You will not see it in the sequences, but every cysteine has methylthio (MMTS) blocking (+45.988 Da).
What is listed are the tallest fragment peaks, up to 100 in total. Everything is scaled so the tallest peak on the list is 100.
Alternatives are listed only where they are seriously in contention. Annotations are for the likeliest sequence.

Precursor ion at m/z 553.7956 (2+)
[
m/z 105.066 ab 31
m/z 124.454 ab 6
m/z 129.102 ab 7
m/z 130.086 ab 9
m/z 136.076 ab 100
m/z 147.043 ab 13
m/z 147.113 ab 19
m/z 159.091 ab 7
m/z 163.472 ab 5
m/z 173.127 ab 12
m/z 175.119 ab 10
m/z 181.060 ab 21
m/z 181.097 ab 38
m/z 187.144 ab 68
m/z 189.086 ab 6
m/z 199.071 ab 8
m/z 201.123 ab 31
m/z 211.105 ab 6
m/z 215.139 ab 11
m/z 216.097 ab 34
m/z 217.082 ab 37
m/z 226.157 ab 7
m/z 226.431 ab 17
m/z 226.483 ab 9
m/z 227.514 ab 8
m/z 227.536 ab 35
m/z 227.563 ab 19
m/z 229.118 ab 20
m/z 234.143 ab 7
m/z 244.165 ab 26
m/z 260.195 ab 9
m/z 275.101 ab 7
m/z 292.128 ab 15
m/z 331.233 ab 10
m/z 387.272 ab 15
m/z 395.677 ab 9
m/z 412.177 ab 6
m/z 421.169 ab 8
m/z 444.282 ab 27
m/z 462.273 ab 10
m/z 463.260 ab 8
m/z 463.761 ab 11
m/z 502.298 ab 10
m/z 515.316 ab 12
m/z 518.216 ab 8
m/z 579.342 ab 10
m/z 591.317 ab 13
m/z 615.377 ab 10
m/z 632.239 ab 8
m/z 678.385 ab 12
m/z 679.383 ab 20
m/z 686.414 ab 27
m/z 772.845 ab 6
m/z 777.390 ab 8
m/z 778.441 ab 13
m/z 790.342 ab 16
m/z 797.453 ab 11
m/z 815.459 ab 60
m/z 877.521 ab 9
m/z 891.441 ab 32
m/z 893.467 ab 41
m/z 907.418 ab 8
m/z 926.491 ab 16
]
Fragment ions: 175.119 [y1 +R]; 387.272 [y3 +VI]; 502.298 [y4 +D]; 615.377 [y5 +L]; 686.414 [y6 +A]; 815.459 [y7 +E]; 292.128 [b2 +YQ]; 421.169 [b3 +E]; 797.453 [y7-H2O]; 926.491 [y8-NH3]; 463.260 [y8-H2O 2+]; 275.101 [b2-NH3]; 136.076 [immonium Y]
Best hit: YQEALDVIR (high)
Modified residues: none; Monoisotopic mass: 1105.5768 Da; Precursor error: -0.1 ppm; Share of listed intensity explained: 27%; Bonds covered: 6 of 8; Source protein: N-alpha-acetyltransferase 25, NatB auxiliary subunit (NAA25, Q14CX7); Neutral mass: 1105.577 Da

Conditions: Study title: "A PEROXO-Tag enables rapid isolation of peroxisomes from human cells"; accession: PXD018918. Species: Homo sapiens. Sample conditions: strain: HEK293T; material: whole-cell lysate; extract: none (whole-cell digest); pool: Control-PEROXO and HA-PEROXO cells combined, high pH fractionated. Protein cleavage by trypsin. The experiment used Q Exactive HF-X as its mass spectrometer.